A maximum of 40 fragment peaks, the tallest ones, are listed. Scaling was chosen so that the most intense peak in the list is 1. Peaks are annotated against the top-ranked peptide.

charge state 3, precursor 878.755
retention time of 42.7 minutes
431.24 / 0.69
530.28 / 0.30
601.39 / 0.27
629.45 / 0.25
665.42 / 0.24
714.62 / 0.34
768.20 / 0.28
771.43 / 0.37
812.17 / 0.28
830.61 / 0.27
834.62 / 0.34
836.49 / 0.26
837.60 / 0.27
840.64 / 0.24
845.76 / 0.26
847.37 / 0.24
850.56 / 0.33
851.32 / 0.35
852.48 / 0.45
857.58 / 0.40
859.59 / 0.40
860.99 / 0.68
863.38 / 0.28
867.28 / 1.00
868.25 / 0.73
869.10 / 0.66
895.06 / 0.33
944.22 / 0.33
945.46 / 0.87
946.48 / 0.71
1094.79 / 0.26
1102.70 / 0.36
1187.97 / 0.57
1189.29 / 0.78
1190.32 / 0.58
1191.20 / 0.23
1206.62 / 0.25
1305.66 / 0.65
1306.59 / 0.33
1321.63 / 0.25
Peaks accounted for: 945.46 y9, 1189.29 y23^2, 431.24 y4, 1305.66 y13, 1187.97 b23^2, 771.43 b7, 1102.70 b21^2, 1306.59 y13 iso1, 530.28 y5, 768.20 y15^2, 601.39 y6, 845.76 b16^2, 836.49 b16-H2O^2 or y24^3, 665.42 b12^2
Match: QKPM[Oxidation]NVGLSETQN[Deamidated]GGMSQEAVGNIK
Posterior probability: 65%
Not ruled out: QKPMNVGLSETQNGGM[Oxidation]SQ[Deamidated]EAVGNIK [15%]; QKPM[Oxidation]NVGLSETQNGGMSQ[Deamidated]EAVGNIK [5%]
The doubt is over which residue is modified.
From protein: ATP-dependent RNA helicase DDX18 (DDX18, Q9NVP1); Protein positions: 58-82; Observed mass: 2633.243 Da

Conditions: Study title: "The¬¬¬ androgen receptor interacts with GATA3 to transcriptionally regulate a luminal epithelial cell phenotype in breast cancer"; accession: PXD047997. The sample is from Homo sapiens. Conditions of this sample: material: breast cancer cell line chromatin; extract: chromatin immunoprecipitation (RIME). Digestion was done with trypsin. Instrument: LTQ Orbitrap Velos (fragmentation by CID). Fragment tolerance: 0.5 m/z.